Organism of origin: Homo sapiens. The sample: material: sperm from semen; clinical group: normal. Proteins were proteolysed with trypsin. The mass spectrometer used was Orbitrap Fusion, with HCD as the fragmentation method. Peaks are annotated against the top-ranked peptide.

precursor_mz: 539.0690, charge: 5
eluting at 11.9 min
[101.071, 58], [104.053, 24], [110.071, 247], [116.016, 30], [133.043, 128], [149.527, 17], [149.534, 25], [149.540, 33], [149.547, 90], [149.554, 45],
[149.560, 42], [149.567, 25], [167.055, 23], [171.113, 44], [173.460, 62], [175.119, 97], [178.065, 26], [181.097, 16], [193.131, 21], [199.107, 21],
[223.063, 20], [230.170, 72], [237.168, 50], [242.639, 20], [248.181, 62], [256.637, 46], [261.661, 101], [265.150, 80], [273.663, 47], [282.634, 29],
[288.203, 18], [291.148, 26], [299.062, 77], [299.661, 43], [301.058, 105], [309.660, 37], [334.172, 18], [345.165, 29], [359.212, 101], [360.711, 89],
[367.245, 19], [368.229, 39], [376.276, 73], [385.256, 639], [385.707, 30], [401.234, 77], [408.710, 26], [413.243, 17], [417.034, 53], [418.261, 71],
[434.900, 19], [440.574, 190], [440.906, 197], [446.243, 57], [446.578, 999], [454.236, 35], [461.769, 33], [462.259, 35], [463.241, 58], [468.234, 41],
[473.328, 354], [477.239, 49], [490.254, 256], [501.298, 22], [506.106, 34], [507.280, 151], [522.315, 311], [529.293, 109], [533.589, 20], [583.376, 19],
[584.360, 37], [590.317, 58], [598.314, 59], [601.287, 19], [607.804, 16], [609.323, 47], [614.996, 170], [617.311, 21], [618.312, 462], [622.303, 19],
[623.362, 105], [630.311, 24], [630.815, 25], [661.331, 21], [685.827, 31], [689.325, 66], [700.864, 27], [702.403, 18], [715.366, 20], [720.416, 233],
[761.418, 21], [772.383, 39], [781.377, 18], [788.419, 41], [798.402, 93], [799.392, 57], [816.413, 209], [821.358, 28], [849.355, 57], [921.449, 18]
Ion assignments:
376.276  y1+ +K(tmt)
473.328  y2+ +P
237.168  y2++
761.418  y4+ +C(cam)Q
921.449  y5+ +C(cam)
614.996  y11+++
401.234  b2+ +(tmt)-GN
529.293  b3+ +Q
689.325  b4+ +C(cam)
849.355  b5+ +C(cam)
700.864  b8++ +PPK(tmt)
583.376  y3-H2O+
584.360  y3-NH3+
501.298  a3+
661.331  a4+
821.358  a5+
101.071  imm(Q)
133.043  imm(C(cam))
230.170  tag ion
Rank 1: (tmt)-GNQC(cam)C(cam)PPK(tmt)QNQC(cam)C(cam)QPK(tmt) (almost certain)
Calculated monoisotopic mass: 2690.3118 Da
Matched intensity: 17%
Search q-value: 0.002
Species: Homo sapiens